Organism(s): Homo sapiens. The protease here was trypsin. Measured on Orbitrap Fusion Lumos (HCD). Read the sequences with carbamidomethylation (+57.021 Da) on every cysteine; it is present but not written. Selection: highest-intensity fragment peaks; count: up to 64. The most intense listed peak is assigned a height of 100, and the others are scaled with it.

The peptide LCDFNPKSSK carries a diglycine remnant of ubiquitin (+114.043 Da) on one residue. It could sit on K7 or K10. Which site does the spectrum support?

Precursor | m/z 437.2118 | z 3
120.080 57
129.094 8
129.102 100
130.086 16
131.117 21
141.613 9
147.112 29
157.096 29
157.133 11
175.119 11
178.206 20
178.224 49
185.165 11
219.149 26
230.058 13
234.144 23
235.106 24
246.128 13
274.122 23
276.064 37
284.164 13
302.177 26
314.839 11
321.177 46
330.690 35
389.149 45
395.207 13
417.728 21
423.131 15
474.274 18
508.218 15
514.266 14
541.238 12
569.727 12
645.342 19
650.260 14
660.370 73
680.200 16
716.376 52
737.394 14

Modified at K7: LCDFNPK[GG]SSK. y1 at 147.112, y2 at 234.144 and y3 at 321.177 can be matched with the modification on K7, but not with it on K10.

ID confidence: 0.99
Marked peaks: 120.080 (F immonium), 129.102 (y1-H2O), 130.086 (y1-NH3), 147.112 (y1), 234.144 (y2), 246.128 (a2), 274.122 (b2), 321.177 (y3), 330.690 (y5++), 389.149 (b3), 423.131 (internal CDF), 650.260 (b5), 660.370 (y5)